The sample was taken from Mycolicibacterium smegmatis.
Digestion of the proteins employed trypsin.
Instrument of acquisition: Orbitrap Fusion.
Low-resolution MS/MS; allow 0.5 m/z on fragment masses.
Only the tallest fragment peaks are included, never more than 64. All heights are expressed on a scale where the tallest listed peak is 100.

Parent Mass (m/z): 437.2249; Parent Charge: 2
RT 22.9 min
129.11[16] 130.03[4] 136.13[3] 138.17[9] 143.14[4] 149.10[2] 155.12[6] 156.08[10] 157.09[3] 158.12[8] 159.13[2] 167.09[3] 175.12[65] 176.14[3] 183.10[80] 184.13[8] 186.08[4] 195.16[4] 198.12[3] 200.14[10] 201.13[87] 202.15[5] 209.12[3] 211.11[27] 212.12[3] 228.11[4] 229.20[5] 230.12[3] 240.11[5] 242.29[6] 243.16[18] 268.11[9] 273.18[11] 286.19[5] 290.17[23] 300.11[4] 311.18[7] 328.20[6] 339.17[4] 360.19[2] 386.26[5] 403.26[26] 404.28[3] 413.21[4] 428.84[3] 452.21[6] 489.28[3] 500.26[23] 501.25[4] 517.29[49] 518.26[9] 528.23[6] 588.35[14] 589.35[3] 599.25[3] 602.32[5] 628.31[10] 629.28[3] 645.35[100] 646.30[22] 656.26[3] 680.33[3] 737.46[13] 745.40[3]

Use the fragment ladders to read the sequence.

Precursor m/z 437.2249 at 2+ works out to 872.435 Da neutral mass.

The y ions, taken from the C-terminus, build up from water plus a proton (19.018):
y1 175.12: +156.10 = R
y2 290.17: +115.05 = D
y3 403.26: +113.09 = L/I
y4 517.29: +114.03 = N
y5 588.35: +71.06 = A
y6 645.35: +57.00 = G
End of the y ladder to MH+: 228.09 = a gap, perhaps D + L/I, or E + V, or M + P, or N + N

The b ladder begins at 1.007 (a proton) and is read from the N-terminus:
b2 229.20: +228.19 = a gap, perhaps D + L/I, or E + V, or M + P, or N + N
b3 286.19: +56.99 = G

From these steps alone: [gap 228.19]GANLDR. L = Leu or Ile.

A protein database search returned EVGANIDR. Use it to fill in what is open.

Gap 228.19 -> EV (228.111)
The peptide's calculated mass is 872.435 Da.

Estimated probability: 99%
Matched peaks: 158.12 (y1-NH3); 175.12 (y1); 201.13 (a2); 211.11 (b2-H2O); 229.20 (b2); 268.11 (b3-H2O); 273.18 (y2-NH3); 286.19 (b3); 290.17 (y2); 339.17 (b4-H2O); 386.26 (y3-NH3); 403.26 (y3); 404.28 (y3 13C); 500.26 (y4-NH3); 501.25 (y4-NH3 13C); 517.29 (y4); 518.26 (y4 13C); 588.35 (y5); 589.35 (y5 13C); 628.31 (y6-NH3); 629.28 (y6-NH3 13C); 645.35 (y6); 646.30 (y6 13C)